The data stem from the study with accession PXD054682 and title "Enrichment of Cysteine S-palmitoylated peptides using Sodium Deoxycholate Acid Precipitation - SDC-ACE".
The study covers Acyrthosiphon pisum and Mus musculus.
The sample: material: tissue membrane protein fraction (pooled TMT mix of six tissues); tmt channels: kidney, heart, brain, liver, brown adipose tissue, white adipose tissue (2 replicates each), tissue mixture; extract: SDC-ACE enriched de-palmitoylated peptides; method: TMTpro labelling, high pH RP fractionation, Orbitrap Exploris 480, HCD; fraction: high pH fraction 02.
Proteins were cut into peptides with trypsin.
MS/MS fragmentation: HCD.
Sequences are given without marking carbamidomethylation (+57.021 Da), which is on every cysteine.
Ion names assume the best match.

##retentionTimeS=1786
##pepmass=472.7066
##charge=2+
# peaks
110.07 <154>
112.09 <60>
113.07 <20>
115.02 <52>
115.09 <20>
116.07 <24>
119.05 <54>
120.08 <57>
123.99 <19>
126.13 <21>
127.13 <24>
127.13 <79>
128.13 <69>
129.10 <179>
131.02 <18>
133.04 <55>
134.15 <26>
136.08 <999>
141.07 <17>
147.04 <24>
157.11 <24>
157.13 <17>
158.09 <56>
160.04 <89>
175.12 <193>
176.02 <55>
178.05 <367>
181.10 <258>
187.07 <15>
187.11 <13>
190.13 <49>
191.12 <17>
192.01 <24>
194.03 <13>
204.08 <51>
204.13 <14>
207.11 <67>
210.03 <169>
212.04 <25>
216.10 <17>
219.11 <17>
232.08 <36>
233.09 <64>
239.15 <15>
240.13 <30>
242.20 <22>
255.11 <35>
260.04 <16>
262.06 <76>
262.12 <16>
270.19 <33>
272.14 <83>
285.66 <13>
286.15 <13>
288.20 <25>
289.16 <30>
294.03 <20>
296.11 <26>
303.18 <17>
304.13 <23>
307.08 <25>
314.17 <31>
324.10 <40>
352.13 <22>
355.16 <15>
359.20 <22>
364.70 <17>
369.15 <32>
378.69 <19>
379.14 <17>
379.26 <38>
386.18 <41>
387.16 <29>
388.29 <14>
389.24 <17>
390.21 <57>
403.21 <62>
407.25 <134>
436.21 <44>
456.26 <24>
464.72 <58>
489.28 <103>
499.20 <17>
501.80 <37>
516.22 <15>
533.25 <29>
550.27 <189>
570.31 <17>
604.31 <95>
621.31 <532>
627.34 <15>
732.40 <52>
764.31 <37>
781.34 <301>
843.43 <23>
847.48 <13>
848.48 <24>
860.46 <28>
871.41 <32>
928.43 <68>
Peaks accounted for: 175.12 -> y(1) +R; 289.16 -> y(2) +N; 403.21 -> y(3) +N; 550.27 -> y(4) +F; 621.31 -> y(5) +A; 781.34 -> y(6) +C; 324.10 -> b(2) +YC; 157.11 -> y(1)-H2O; 158.09 -> y(1)-NH3; 272.14 -> y(2)-NH3; 386.18 -> y(3)-NH3; 533.25 -> y(4)-NH3; 764.31 -> y(6)-NH3; 296.11 -> a(2); 191.12 -> AF-CO internal; 204.08 -> CA-CO internal; 219.11 -> AF internal; 232.08 -> CA internal; 262.12 -> FN internal; 379.14 -> CAF internal; 112.09 -> imm. R-NH3; 120.08 -> imm. F; 133.04 -> imm. C(cam); 136.08 -> imm. Y
Possible identities:
#1 YCAFNNR | very strong
Modified residues: only the fixed ones; Elemental formula: C40H57N13O12S; Theoretical neutral mass: 943.3970 Da; Bonds covered: 6 of 6